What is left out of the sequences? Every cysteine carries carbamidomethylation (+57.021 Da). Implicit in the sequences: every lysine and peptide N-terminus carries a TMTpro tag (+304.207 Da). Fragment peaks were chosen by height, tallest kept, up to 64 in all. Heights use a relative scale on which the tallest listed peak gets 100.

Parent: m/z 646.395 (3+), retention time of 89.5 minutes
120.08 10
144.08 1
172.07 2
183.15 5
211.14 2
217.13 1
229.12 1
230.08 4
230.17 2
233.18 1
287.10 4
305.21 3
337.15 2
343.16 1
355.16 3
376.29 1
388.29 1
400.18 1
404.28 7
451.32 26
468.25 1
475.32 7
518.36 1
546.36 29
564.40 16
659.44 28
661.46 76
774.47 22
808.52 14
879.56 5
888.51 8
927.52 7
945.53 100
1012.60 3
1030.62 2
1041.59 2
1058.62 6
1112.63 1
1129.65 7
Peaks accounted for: {"b_7": 945.53, "y_3": 661.46, "b_3": 546.36, "b_4": 659.44, "y_1": 451.32, "b_5": 774.47, "y_2": 564.40, "y_4": 808.52, "imm(F)": 120.08, "b_6": 888.51, "b_2": 475.32, "b_1": 404.28, "b_7-H2O": 927.52, "b_9": 1129.65, "b_8": 1058.62, "internal PL-CO": 183.15, "y_5": 879.56, "internal DNG": 287.10, "internal DN": 230.08, "tag ion": 305.21, "a_8": 1030.62, "b_8-NH3": 1041.59, "internal PL": 211.14, "internal NG": 172.07, "internal NG-CO": 144.08, "internal ID": 229.12, "internal IDN": 343.16, "a_1": 376.29, "a_3": 518.36, "internal IDNG": 400.18, "b_9-NH3": 1112.63}
Suggested sequence: VAAIDNGLAFPLK
Estimated probability: 99%
Next best: n/a
Monoisotopic mass: 1936.1643 Da | Explained intensity: 97% | Backbone bonds with an ion: 12 of 12 | Protein: Phosphatidylinositol 4-kinase type 2-alpha (Pi4k2a, Q99M64) | Position in protein: 341-353

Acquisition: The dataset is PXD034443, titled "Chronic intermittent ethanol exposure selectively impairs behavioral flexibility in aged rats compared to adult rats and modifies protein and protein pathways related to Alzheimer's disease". Origin (species): Rattus norvegicus. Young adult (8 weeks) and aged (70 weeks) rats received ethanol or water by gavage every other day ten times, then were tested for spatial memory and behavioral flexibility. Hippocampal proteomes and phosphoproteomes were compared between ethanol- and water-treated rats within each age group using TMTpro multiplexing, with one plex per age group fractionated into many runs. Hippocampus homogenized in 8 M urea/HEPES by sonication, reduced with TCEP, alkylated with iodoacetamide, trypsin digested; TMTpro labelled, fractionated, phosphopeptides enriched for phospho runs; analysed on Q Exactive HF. Sample details: material: hippocampus; time: young adult (8 weeks old at start); tmt mix: ethanol gavage and water gavage rats; fraction: 14. Cleaved with trypsin. Analysis was carried out on Q Exactive HF.